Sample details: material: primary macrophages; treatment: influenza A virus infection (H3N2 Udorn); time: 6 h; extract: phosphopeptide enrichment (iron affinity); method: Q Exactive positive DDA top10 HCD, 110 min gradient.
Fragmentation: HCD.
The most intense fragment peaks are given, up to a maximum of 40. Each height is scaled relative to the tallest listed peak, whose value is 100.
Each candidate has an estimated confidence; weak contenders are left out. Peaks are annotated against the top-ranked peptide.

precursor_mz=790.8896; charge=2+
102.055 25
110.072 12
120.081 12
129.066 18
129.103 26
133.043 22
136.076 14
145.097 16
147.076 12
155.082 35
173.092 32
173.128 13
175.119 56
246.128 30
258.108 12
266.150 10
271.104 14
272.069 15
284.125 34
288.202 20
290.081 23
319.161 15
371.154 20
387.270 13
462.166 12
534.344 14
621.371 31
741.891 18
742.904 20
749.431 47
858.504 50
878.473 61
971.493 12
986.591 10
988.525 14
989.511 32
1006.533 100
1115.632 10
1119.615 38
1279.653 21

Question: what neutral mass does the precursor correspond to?
The m/z less the proton mass (1.00728), all multiplied by 2, is 1579.765 Da.

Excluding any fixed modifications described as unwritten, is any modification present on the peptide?
Yes, namely carbamidomethylation on C4.

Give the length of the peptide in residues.
13 amino acid residues.

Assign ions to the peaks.
102.055: imm. E, 120.081: imm. F, 133.043: imm. C(cam), 145.097: a2+, 155.082: b2-H2O+, 173.092: b2+, 175.119: y1+, 258.108: internal-QE, 272.069: internal-EC(cam)-H2O, 284.125: b3-H2O+, 288.202: y2+, 290.081: internal-EC(cam), 387.270: y3+, 462.166: b4+, 534.344: y4+, 621.371: y5+, 749.431: y6+, 878.473: y7+, 988.525: y8-H2O+, 989.511: y8-NH3+, 1006.533: y8+, 1119.615: y9+, 1279.653: y10+

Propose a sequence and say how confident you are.
ATEC(cam)IQEQSFVIR
Probability correct: 99%
Also possible: none

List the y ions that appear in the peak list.
y1, y2, y3, y4, y5, y6, y7, y8, y9 and y10.

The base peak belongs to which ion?
m/z 1006.533 = y8+; the last 8 residues (QEQSFVIR), charge 1+.

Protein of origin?
Integrin beta-2 (ITGB2, P05107), residues 417 to 429.